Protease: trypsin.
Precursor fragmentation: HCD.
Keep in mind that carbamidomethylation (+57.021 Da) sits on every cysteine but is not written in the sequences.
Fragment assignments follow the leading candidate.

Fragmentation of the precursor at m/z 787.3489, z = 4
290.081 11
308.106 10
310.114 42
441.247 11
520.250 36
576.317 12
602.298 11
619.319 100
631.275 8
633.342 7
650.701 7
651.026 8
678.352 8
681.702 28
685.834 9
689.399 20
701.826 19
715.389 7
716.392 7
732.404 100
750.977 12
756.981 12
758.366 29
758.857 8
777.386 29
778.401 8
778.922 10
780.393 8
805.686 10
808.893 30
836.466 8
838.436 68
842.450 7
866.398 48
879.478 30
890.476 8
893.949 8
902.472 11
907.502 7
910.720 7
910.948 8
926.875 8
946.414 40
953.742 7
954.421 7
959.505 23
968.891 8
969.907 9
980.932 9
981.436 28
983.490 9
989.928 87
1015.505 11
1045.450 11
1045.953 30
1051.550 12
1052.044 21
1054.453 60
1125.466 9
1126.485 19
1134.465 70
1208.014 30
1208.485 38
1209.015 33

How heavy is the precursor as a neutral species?
A neutral mass of 3145.366 Da follows from (m/z − 1.00728) × 4.

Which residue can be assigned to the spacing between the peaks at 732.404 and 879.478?
Peak-to-peak difference 147.074; matches phenylalanine (F), residue mass 147.068.

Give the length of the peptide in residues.
25 residues long.

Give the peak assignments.
y11++ = 701.83, y12++ +L = 758.37, y13++ +T = 808.89, y14++ +D = 866.40, y15++ +C = 946.41, y15+++ = 631.28, y16++ +S = 989.93, y17++ +E = 1054.45, y18++ +C = 1134.47, y19++ +F = 1208.01, b2 +[Carbamyl]-HE = 310.11, b4 +PL = 520.25, b5 +V = 619.32, b6 +L = 732.40, b7 +F = 879.48, y16-H2O++ = 980.93, y17-H2O++ = 1045.45, y17-NH3++ = 1045.95, y18-H2O++ = 1125.47, internal CE = 290.08, internal FC = 308.11

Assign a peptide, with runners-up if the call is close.
[Carbamyl]-HEPLVLFCESCDTLTCRDCQLNAHK
Chance of being right: 90%
Other contenders: none found

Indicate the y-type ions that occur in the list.
y11, y12, y13, y14, y15, y16, y17, y18 and y19.

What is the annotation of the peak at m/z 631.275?
The peak at m/z 631.275 comes from y15+++, that is, the last 15 residues (CDTLTCRDCQLNAHK), charge 3+.

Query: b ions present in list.
b2, b4, b5, b6 and b7.

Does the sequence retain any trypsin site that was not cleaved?
1, on the C-terminal side of R17.